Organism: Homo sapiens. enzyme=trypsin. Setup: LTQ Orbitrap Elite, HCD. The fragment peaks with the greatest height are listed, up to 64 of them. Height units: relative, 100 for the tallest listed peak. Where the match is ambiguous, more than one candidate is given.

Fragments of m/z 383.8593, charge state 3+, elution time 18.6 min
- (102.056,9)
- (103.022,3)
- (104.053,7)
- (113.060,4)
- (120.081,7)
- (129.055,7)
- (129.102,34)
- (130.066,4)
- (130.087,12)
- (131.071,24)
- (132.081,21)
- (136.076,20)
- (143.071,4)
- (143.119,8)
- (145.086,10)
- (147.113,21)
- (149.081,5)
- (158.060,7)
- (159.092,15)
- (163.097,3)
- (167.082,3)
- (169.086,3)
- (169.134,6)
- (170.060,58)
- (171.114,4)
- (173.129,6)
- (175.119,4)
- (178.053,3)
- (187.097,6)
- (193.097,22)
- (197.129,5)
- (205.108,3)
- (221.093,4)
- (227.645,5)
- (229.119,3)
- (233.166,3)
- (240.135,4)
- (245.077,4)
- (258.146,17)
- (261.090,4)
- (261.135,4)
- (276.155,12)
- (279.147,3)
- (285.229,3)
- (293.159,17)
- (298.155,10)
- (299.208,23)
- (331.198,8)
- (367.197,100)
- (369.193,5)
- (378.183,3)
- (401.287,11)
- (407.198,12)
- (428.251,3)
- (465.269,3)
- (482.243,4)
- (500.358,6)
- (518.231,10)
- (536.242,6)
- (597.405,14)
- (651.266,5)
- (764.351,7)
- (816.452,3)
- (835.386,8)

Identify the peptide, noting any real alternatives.
  WKALDEMEK, probability 0.99

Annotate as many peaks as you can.
ion	m/z
y1	147.113
y2	276.155
y3	407.198
y4	536.242
y5	651.266
y6	764.351
y7	835.386
y8^2	482.243
y1-H2O	129.102
y1-NH3	130.087
y2-H2O	258.146
y2-NH3^2	130.066
y4-H2O	518.231
b2-NH3	298.155
b3-NH3	369.193
parent-NH3^3	378.183
KALD internal	428.251
imm(E)	102.056
imm(M)	104.053
imm(W)	159.092